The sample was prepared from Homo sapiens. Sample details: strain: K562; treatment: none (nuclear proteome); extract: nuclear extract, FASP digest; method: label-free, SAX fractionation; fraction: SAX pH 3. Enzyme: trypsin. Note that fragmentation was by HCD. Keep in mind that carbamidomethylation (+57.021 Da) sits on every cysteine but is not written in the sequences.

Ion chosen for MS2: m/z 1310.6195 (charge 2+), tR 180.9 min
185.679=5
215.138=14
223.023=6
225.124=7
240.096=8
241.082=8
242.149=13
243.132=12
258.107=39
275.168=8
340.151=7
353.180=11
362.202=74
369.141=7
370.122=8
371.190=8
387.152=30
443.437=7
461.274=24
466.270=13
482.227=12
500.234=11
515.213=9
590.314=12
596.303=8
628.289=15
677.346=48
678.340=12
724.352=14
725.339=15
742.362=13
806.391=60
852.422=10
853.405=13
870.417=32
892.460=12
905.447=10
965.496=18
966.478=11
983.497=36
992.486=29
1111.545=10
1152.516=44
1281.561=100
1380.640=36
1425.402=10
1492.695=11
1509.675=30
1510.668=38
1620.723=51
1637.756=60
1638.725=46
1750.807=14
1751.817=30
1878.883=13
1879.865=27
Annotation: 275.168 y2 +QK, 362.202 y3 +S, 461.274 y4 +V, 590.314 y5 +E, 677.346 y6 +S, 806.391 y7 +E, 905.447 y8 +V, 992.486 y9 +S, 1152.516 y10 +C, 1281.561 y11 +E, 1380.640 y12 +V, 1509.675 y13 +E, 1637.756 y14 +Q, 1750.807 y15 +I, 1878.883 y16 +Q, 243.132 b2 +EL, 742.362 b6, 870.417 b7 +Q, 983.497 b8 +I, 1111.545 b9 +Q, 1620.723 y14-NH3, 225.124 b2-H2O, 466.270 b4-H2O, 596.303 b5-NH3, 724.352 b6-H2O, 725.339 b6-NH3, 852.422 b7-H2O, 853.405 b7-NH3, 965.496 b8-H2O, 966.478 b8-NH3, 215.138 a2, 240.096 int(QE-H2O), 242.149 int(IQ), 258.107 int(QE), 353.180 int(IQE-H2O), 369.141 int(QEE-H2O), 371.190 int(IQE), 387.152 int(QEE), 500.234 int(IQEE), 1510.668 y13 13C, 1751.817 y15 13C
Hits: {"ELIQEEQIQEVECSVESEVSQK": 0.99}
Mods: only the fixed ones | Theoretical neutral mass: 2619.2222 Da | Mass error: +0.9 ppm | Explained intensity: 84% | Cleavages seen: 16 of 21 | Order not shown by the fragments: E1-L2, I3-E6, Q21-K22